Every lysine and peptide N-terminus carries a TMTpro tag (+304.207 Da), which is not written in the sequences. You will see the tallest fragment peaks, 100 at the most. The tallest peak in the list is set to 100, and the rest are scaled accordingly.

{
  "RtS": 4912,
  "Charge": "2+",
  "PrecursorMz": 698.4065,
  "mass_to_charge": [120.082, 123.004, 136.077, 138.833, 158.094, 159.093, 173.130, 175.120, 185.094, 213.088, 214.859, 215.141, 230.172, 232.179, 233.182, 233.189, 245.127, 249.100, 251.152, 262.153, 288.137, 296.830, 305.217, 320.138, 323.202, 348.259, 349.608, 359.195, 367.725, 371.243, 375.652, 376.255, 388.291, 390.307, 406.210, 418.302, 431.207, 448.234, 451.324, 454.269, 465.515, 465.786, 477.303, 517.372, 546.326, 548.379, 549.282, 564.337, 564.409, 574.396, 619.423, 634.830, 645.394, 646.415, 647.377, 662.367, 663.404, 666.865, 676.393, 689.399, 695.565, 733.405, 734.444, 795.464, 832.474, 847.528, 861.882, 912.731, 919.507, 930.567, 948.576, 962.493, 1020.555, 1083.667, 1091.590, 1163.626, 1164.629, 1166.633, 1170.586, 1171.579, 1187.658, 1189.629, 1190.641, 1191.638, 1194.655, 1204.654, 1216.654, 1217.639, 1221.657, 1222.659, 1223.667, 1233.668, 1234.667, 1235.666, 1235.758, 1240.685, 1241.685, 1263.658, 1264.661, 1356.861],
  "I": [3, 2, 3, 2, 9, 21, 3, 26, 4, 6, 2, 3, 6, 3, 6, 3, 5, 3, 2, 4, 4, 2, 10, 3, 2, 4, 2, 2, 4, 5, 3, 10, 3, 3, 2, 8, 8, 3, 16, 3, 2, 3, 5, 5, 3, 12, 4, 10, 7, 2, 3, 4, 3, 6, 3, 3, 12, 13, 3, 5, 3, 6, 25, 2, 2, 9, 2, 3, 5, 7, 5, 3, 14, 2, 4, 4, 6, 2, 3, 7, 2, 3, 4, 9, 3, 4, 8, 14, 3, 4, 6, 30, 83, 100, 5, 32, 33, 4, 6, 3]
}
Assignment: ATSVALTWSR
Est. probability: 99%
Modifications: only the fixed ones | Error: +10.2 ppm | Intensity explained: 28% | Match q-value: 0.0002 | Source protein: Contactin-1 (Cntn1, P12960) | Protein's organism: Mus musculus | Neutral mass: 1394.798 Da | Residues the ladder does not order: none
Interpreted peaks: 175.120 [y1] | 734.444 [b5] | 159.093 [W immonium] | 1020.555 [y9] | 663.404 [b4] | 564.337 [b3] | 376.255 [b1] | 305.217 [tag ion] | 847.528 [b6] | 158.094 [y1-17] | 431.207 [y3-17] | 930.567 [b7-18] | 733.405 [y6] | 245.127 [y2-17] | 919.507 [y8] | 689.399 [parent-18(2+)] | 948.576 [b7] | 477.303 [b2] | 262.153 [y2] | 549.282 [y4] | 348.259 [a1] | 448.234 [y3] | 546.326 [b3-18] | 662.367 [y5] | 645.394 [b4-18] | 359.195 [int(TSVA)] | 832.474 [y7]

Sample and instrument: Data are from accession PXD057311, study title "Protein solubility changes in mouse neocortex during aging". Source organism: Mus musculus. Sample conditions: run type: fraction series; material: neocortex; fraction: basic pH fraction 42. Peptides were generated by digestion with trypsin. Instrument used: Orbitrap Exploris 480. Fragmentation used: HCD.